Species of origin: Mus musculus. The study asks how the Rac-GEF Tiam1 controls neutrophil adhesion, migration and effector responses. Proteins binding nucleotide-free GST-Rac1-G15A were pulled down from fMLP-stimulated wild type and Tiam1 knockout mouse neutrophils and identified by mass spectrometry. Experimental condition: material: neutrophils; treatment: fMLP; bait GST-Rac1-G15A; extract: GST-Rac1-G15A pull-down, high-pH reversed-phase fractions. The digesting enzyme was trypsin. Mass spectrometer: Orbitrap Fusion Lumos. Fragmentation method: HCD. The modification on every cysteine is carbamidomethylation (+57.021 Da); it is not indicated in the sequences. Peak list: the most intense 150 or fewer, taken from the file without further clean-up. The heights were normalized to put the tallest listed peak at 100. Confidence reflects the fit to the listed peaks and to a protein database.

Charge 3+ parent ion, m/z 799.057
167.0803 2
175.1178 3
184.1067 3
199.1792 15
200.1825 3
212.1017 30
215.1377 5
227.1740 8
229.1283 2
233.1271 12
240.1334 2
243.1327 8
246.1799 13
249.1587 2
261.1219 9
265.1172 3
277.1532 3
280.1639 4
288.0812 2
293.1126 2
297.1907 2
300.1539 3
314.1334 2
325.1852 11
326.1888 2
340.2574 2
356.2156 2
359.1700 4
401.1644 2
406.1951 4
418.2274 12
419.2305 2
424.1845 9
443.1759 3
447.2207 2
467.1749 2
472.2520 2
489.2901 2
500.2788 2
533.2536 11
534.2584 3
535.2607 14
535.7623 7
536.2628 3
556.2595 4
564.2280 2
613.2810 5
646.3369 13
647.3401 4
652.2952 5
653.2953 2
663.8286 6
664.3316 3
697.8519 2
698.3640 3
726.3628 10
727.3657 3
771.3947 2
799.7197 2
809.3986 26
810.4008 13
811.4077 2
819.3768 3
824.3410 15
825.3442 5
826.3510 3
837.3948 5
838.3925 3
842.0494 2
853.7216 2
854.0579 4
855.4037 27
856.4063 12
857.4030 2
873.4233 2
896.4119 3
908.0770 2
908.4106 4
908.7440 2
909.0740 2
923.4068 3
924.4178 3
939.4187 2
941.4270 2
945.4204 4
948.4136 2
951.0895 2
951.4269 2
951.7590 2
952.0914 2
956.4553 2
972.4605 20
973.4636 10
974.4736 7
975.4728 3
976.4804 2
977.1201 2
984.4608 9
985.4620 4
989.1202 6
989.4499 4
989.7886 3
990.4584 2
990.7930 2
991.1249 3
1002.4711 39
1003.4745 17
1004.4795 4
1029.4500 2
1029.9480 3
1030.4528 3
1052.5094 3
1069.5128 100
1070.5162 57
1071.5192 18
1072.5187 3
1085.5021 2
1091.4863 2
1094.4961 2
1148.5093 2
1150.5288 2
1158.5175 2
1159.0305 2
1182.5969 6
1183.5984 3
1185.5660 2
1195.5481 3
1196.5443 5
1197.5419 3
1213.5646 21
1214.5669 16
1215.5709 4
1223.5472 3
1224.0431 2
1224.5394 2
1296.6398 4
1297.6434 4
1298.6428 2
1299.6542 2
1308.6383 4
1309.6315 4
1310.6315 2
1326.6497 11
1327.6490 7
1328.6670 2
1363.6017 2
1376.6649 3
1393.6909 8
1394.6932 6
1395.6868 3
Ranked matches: {"KFELGLEFPNLPYYIDGDVK + a potassium ion in place of a proton (+37.956 Da) (site open)": "90%"}
Source protein: Glutathione S-transferase class-mu 26 kDa isozyme (P08515)
Location: 45-64
Protein's organism: Schistosoma japonicum
Precursor neutral mass: 2394.149 Da
Fragment ions: 1069.5128 = y9, 1070.5162 = y9 13C, 1002.4711 = b8, 212.1017 = int PN, 855.4037 = b7, 809.3986 = y7, 1213.5646 = b10, 972.4605 = y8, 1071.5192 = y9 13C2, 1003.4745 = b8 13C, 1214.5669 = b10 13C, 535.2607 = y9(2+), 646.3369 = y6, 246.1799 = y2, 810.4008 = y7 13C, 856.4063 = b7 13C, 233.1271 = int PY-28, 418.2274 = y4, 325.1852 = int PNL, 533.2536 = y5, 1326.6497 = b11, 973.4636 = y8 13C, 261.1219 = int PY, 424.1845 = int PYY, 984.4608 = b8-18, 1393.6909 = y12, 243.1327 = int LE, 1327.6490 = b11 13C, 535.7623 = y9(2+) 13C, 974.4736 = a8, 1394.6932 = y12 13C, 1182.5969 = y10, 663.8286 = b11(2+), 215.1377 = int LE-28, 837.3948 = b7-18, 652.2952 = int PYYID, 1196.5443 = b10-18 13C, 1215.5709 = b10 13C2, 647.3401 = y6 13C, 985.4620 = b8-18 13C, 1004.4795 = b8 13C2, 1309.6315 = b11-18 13C, 1296.6398 = y11, 359.1700 = int FPN, 1297.6434 = y11 13C, 1308.6383 = b11-18, 1195.5481 = b10-18, 664.3316 = b11(2+) 13C, 184.1067 = int PN-28, 1072.5187 = y9 13C3, 1197.5419 = b10-18 13C2, 536.2628 = y9(2+) 13C2, 1183.5984 = y10 13C, 534.2584 = y5 13C, 1376.6649 = y12-17, 975.4728 = a8 13C, 300.1539 = int GLE, 1395.6868 = y12 13C2, 838.3925 = b7-18 13C, 277.1532 = int YI, 326.1888 = int PNL 13C, 249.1587 = int YI-28, 419.2305 = y4 13C, 1298.6428 = a11, 857.4030 = b7 13C2, 472.2520 = int FPNL, 811.4077 = y7 13C2, 1310.6315 = b11-18 13C2, 447.2207 = int GLEF, 1299.6542 = a11 13C, 288.0812 = int DGD, 1185.5660 = a10, 653.2953 = int PYYID 13C, 401.1644 = int IDGD, 976.4804 = a8 13C2